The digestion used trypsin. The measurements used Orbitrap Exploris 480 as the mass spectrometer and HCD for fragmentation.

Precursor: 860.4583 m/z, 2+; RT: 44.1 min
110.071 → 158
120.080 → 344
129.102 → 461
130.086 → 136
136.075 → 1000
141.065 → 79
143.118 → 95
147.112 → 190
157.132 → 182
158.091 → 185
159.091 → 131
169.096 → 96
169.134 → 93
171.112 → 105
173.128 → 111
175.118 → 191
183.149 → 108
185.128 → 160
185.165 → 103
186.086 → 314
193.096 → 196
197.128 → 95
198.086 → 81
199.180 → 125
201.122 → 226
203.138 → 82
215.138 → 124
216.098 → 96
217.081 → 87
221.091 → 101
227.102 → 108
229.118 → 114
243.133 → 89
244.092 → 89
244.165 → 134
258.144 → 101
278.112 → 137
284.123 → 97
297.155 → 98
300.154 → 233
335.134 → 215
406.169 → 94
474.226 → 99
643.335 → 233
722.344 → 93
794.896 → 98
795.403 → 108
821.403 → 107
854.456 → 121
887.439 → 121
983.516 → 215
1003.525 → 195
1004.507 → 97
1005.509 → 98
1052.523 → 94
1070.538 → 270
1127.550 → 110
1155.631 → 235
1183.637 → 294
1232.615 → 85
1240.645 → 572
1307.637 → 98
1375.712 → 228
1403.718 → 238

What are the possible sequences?
  LADIGRVEESLGYNAI, probability 0.90

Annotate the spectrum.
203.138,y2+
1307.637,y12+
185.128,b2+
300.154,b3+
854.456,b8+
983.516,b9+
1070.538,b10+
1183.637,b11+
1240.645,b12+
1403.718,b13+
794.896,b15++
1232.615,y11-H2O+
795.403,y15-NH3++
1052.523,b10-H2O+
157.132,a2+
1155.631,a11+
1375.712,a13+
258.144,SLG internal
335.134,GYN internal
406.169,GYNA internal
136.075,Y immonium

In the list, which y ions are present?
y2 and y12.

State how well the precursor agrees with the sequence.
Error in ppm: +10.5 (calculated m/z 860.4492).